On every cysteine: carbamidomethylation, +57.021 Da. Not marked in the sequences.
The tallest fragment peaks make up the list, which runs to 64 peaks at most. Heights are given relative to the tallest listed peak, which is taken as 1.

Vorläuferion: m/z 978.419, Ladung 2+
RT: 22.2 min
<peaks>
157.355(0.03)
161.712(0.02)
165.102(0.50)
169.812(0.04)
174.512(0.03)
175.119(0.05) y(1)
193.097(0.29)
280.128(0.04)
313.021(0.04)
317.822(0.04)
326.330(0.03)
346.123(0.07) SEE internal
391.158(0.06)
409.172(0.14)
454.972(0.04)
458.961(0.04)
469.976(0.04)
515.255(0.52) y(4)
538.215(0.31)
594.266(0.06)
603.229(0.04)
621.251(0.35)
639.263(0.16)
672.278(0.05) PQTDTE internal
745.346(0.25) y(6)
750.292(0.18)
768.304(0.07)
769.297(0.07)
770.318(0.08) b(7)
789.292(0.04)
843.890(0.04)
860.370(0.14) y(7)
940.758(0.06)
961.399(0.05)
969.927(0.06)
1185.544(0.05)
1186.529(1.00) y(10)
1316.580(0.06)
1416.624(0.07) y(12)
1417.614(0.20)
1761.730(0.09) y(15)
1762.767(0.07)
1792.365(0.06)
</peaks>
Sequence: PPSEETEPQTDTEPNER
Match probability: 90%
Competing matches: none in contention
Modified residues: none
Theoretical neutral mass: 1954.8392 Da
Intensity explained: 41%
From protein: Thioredoxin domain-containing protein 3 (NME8, Q8N427)
Species: Homo sapiens
Precursor neutral mass: 1954.823 Da
Order not shown by the fragments: S3-E5, T6-E7, P8-T10, T12-E13, P14-E16

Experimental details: Material from Homo sapiens was analysed. Fragmentation | HCD.